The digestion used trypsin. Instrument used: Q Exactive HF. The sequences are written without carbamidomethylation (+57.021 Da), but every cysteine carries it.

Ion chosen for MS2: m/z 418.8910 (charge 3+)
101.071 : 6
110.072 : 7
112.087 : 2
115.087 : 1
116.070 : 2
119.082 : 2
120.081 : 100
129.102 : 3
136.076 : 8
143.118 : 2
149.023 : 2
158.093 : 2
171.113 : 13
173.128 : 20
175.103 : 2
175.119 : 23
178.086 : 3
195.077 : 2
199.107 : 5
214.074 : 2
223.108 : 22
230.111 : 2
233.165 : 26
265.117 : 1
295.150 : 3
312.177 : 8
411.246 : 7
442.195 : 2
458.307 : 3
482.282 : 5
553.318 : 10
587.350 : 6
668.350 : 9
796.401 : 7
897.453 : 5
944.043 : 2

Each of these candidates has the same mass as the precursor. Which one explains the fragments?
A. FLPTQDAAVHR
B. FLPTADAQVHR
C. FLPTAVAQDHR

A, namely FLPTQDAAVHR.

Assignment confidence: secure, 99%
Annotation:
* 101.071 = imm Q
* 110.072 = imm H
* 112.087 = imm R-NH3
* 120.081 = imm F
* 143.118 = int. AV-CO
* 158.093 = y1-NH3
* 171.113 = int. AV
* 175.119 = y1
* 199.107 = int. PT
* 230.111 = int. TQ
* 233.165 = a2
* 295.150 = y2-NH3
* 312.177 = y2
* 411.246 = y3
* 442.195 = int. PTQD
* 482.282 = y4
* 553.318 = y5
* 668.350 = y6
* 796.401 = y7
* 897.453 = y8